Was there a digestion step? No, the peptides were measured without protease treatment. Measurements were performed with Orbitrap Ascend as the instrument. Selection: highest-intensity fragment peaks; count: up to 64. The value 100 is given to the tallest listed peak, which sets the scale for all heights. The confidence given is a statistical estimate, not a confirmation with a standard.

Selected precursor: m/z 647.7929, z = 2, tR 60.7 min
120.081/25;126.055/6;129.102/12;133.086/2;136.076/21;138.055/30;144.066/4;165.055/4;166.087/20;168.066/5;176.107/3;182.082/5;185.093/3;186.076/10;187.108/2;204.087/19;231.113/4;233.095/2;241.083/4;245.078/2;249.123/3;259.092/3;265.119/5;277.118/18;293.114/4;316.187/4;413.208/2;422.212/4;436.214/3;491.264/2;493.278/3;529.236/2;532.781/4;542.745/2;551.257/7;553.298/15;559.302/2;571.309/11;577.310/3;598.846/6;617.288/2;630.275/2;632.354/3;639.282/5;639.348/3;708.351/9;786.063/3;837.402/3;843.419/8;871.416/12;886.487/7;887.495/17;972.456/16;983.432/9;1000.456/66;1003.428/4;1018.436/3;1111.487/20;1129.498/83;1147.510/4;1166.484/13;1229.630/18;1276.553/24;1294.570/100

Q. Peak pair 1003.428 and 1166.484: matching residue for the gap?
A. The gap is 163.056, which matches tyrosine (Y), residue mass 163.063.

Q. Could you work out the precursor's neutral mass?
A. First m/z − 1.00728, then × 2: 1293.571 Da.

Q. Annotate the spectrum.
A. 166.087 [y(1)] | 1003.428 [y(7)] | 1166.484 [y(8)] | 577.310 [b(4)] | 708.351 [b(5)] | 871.416 [b(6)] | 436.214 [b(6)^2+] | 1000.456 [b(7)] | 1129.498 [b(8)] | 277.118 [y(2)-H2O] | 559.302 [b(4)-H2O] | 983.432 [b(7)-NH3] | 1111.487 [b(8)-H2O] | 843.419 [a(6)] | 972.456 [a(7)] | 639.282 [p-NH3^2+] | 241.083 [internal EE-H2O] | 259.092 [internal EE] | 265.119 [internal YE-CO] | 293.114 [internal YE] | 120.081 [immonium F] | 136.076 [immonium Y]

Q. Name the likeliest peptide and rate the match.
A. KYREMYEEF
Reliability: confident, 99%
Close rivals: n/a

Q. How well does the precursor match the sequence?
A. By calculation the m/z is 647.7923, which means an error of +1.0 ppm.